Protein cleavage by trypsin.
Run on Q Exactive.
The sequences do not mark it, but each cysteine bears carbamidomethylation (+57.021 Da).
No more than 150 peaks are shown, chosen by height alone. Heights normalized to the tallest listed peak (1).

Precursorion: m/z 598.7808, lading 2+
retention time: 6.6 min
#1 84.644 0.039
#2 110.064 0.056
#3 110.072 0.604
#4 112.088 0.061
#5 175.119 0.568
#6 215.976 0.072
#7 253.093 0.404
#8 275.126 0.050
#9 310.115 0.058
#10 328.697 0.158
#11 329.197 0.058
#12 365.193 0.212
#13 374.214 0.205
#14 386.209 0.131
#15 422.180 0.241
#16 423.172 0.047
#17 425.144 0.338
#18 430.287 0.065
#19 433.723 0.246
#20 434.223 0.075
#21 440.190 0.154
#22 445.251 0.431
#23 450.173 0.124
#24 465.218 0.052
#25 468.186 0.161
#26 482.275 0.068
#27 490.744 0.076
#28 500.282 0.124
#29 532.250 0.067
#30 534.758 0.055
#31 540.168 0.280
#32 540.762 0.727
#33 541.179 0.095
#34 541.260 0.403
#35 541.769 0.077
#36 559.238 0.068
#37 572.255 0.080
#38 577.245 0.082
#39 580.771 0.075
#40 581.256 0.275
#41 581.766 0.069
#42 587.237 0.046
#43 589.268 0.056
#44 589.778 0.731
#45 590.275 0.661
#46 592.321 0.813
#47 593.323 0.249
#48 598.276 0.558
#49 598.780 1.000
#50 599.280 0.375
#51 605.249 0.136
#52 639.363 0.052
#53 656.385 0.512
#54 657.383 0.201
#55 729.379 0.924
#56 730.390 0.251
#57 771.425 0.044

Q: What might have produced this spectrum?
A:
#1 ESNHHFAGAAR - almost certain

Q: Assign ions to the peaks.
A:
175.119: y1
374.214: y4
445.251: y5
592.321: y6
729.379: y7
365.193: y7²⁺
433.723: y8²⁺
490.744: y9²⁺
468.186: b4
605.249: b5
450.173: b4-H2O
587.237: b5-H2O
440.190: a4
577.245: a5
589.778: precursor-H2O²⁺
598.780: precursor²⁺
275.126: int HH
110.072: immonium H
112.088: immonium R-NH3
434.223: y8²⁺ isotope
590.275: precursor-H2O²⁺ isotope
593.323: y6 isotope
599.280: precursor²⁺ isotope
Likely interfering peptide: DHGDDPEVRR, 2+, precursor 598.28. Ions: b2 253.093, b3 310.115, b4 425.144, y3 430.287, b5 540.168, y5 656.385